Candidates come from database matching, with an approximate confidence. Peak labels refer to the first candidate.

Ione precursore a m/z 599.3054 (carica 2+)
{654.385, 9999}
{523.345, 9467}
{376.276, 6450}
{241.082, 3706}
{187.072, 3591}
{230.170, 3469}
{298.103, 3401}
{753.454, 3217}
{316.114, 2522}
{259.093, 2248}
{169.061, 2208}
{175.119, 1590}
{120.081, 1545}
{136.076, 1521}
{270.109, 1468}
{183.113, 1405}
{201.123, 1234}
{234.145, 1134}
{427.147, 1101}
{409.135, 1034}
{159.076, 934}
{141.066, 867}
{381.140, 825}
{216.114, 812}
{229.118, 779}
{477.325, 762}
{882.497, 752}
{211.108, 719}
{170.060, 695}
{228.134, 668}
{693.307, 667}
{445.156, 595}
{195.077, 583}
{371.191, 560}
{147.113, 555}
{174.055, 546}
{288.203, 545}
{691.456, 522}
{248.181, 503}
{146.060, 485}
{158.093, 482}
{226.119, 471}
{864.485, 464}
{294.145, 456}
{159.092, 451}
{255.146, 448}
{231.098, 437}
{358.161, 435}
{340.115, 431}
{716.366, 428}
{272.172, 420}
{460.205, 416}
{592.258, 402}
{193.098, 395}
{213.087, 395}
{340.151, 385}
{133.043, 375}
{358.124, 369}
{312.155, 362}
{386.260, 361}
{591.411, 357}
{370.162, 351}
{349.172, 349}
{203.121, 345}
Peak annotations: 376.28 -> y1; 523.35 -> y2; 654.39 -> y3; 753.45 -> y4; 882.50 -> y5; 187.07 -> b2; 316.11 -> b3; 445.16 -> b4; 864.49 -> y5-H2O; 169.06 -> b2-H2O; 298.10 -> b3-H2O; 427.15 -> b4-H2O; 159.08 -> a2; 201.12 -> internal-EV-CO; 211.11 -> internal-EV-H2O; 229.12 -> internal-EV; 231.10 -> internal-EE-CO; 241.08 -> internal-EE-H2O; 259.09 -> internal-EE; 340.15 -> internal-EEV-H2O; 358.16 -> internal-EEV; 120.08 -> imm. F; 230.17 -> cleaved tag
Best match: EGEEVMFK(tmt)
Reliability: 0.99
PTMs: a TMT 6/10/11-plex tag on K8
Chemical formula: C50[13C]4H85N10[15N]O17S
Monoisotopic mass: 1196.5950 Da
Error: +1.0 ppm
Matched intensity: 70%
Cleavages seen: 6 of 7
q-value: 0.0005
From protein: Cytoplasmic dynein 1 heavy chain 1 (DYNC1H1, Q14204)
Organism: Homo sapiens
Observed mass: 1196.596 Da

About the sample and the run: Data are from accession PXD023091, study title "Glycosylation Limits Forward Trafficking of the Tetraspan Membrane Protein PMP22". Organism of origin: Homo sapiens. The sample: strain: HEK293; material: cell lysate; treatment: anti-myc co-immunoprecipitation (PMP22 bait); extract: anti-myc immunoprecipitate; method: TMT 6-plex, MudPIT LC-MS/MS. The sample was digested using trypsin. Acquired with HCD fragmentation.